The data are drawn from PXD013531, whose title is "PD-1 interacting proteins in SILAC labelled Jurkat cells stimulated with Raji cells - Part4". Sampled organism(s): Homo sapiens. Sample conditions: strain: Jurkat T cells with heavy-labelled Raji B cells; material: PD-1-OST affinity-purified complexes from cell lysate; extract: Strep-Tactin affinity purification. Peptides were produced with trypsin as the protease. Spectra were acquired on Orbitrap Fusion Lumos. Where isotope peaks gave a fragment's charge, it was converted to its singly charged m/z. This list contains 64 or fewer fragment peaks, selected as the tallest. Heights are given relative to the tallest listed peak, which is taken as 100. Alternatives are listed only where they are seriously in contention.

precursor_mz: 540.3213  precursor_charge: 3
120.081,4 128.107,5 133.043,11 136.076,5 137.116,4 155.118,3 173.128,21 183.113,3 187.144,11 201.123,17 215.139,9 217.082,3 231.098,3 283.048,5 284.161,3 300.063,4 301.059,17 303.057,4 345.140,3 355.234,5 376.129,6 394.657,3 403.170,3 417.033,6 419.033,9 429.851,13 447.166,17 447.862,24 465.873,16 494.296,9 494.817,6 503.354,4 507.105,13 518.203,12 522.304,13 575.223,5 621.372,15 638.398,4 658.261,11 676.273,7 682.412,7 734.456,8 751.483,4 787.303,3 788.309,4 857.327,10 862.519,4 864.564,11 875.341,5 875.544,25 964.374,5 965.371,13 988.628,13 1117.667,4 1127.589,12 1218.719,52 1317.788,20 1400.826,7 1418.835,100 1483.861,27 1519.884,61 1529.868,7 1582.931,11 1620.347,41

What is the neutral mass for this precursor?
By the relation M = (m/z − 1.00728) × 3, M is 1617.942 Da.

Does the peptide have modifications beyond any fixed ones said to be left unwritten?
Yes, modified as follows: a heavy SILAC label on K9 and a heavy SILAC label on R15.

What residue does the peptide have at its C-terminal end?
That is arginine (R).

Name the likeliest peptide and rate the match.
VTTVTEIGK(+8)DVIGLR(+10), probability 99%

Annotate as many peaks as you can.
a2 at 173.128; b2-H2O at 183.113; b2 at 201.123; internal TE at 231.098; b3-H2O at 284.161; y3 at 355.234; y9^2 at 494.817; y6 at 682.412; y8 at 875.544; y9 at 988.628; y10 at 1117.667; y11 at 1218.719; y12 at 1317.788; y13-H2O at 1400.826; y13 at 1418.835; y14 at 1519.884